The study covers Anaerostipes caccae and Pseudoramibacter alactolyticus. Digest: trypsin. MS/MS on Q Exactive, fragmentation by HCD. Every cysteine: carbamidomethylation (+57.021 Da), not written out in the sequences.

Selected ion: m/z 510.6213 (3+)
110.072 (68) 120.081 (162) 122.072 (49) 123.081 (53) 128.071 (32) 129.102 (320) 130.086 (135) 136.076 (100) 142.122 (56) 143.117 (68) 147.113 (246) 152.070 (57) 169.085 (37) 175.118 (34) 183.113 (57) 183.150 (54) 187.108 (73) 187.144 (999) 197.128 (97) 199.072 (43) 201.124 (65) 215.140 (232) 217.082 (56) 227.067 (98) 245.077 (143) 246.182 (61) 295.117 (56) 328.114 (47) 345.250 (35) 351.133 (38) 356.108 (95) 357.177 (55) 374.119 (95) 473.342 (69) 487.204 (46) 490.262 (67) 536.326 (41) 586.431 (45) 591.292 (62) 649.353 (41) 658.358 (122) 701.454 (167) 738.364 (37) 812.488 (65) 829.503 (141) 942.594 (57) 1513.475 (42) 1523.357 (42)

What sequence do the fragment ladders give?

Precursor (3+) at m/z 510.6213: neutral mass 1528.842 Da.

y series read C-terminus first; origin at water plus a proton (19.018):
y1 147.113: +128.095 = K
y2 246.182: +99.069 = V
y3 345.250: +99.068 = V
y4 473.342: +128.092 = K
y5 586.431: +113.089 = L/I
y6 701.454: +115.023 = D
y7 829.503: +128.049 = Q
y8 942.594: +113.091 = L/I
Last y ion to whole peptide (MH+): 587.26 = residues not identified by this step

So far the sequence reads [587.26 Da]LQDLKVVK, with masses in place of the unread parts. L stands for leucine or isoleucine, which have the same mass.

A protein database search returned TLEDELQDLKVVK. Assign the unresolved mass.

- TLEDE: calculated 587.244, observed 587.26
Peptide mass: 1528.835 Da (calculated).

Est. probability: 99%
Identified fragments: y1 +K at 147.113, y2 +V at 246.182, y3 +V at 345.250, y4 +K at 473.342, y5 +L at 586.431, y6 +D at 701.454, y7 +Q at 829.503, y8 +L at 942.594, y9^2 +E at 536.326, y11^2 +ED at 658.358, b2 +TL at 215.140, y1-H2O at 129.102, y1-NH3 at 130.086, y7-NH3 at 812.488, y11-H2O^2 at 649.353, b2-H2O at 197.128, a2 at 187.144, ED-CO internal at 217.082, ED-H2O internal at 227.067, ED internal at 245.077, EDE-H2O internal at 356.108, LQD internal at 357.177, EDE internal at 374.119, LEDE internal at 487.204